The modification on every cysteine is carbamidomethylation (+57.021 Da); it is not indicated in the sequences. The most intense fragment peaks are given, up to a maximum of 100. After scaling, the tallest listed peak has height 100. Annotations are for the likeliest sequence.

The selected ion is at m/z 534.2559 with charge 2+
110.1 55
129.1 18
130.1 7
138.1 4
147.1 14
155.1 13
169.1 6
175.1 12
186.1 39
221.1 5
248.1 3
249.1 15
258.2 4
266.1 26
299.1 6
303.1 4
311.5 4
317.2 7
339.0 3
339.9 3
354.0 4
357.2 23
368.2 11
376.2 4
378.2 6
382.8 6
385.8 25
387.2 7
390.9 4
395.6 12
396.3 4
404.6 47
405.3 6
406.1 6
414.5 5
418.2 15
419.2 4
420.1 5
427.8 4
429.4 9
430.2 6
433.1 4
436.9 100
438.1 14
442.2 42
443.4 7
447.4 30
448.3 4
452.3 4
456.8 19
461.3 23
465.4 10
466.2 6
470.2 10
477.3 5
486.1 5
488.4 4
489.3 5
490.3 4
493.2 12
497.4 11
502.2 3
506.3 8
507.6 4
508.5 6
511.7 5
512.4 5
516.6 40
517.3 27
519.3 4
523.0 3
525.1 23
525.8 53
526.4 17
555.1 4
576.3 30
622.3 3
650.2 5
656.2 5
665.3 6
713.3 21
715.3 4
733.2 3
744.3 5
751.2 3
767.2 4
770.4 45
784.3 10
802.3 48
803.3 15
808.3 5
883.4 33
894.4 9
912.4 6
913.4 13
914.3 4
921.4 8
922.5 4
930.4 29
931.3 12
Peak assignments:
147.1 y1 +K
317.2 y3 +GI
418.2 y4 +T
715.3 y6 +CH
802.3 y7 +S
930.4 y8 +Q
266.1 b2 +HQ
650.2 b5 +SCH
751.2 b6 +T
808.3 b7 +G
404.6 b7^2+
921.4 b8 +I
461.3 b8^2+
129.1 y1-H2O
784.3 y7-H2O
912.4 y8-H2O
913.4 y8-NH3
248.1 b2-H2O
249.1 b2-NH3
733.2 b6-H2O
525.1 precursor-H2O^2+
419.2 y4 13C
803.3 y7 13C
914.3 y8-NH3 13C
922.5 b8 13C
931.3 y8 13C
Match: HQSCHTGIK
Confidence: 99%
Modifications: only the fixed ones; Formula: C43H70N16O14S; Mass error: -0.5 ppm; Explained intensity: 28%; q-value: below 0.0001; Organism: Mus musculus; Neutral mass: 1066.497 Da; Residues whose order the peaks leave open: C4-H5

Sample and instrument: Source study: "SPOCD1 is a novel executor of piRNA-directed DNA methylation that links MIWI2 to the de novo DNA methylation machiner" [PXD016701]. This sample is of Mus musculus origin. Sample details: material: foetal testis; time: embryonic day 16.5; genotype: Spocd1 HA-tagged (Spocd1HA/+); treatment: benzonase; extract: anti-HA immunoprecipitation. Peptides were generated by digestion with trypsin. Instrument used: Orbitrap Fusion Lumos. Fragmentation used: HCD. Expect fragment mass errors of up to 0.5 m/z.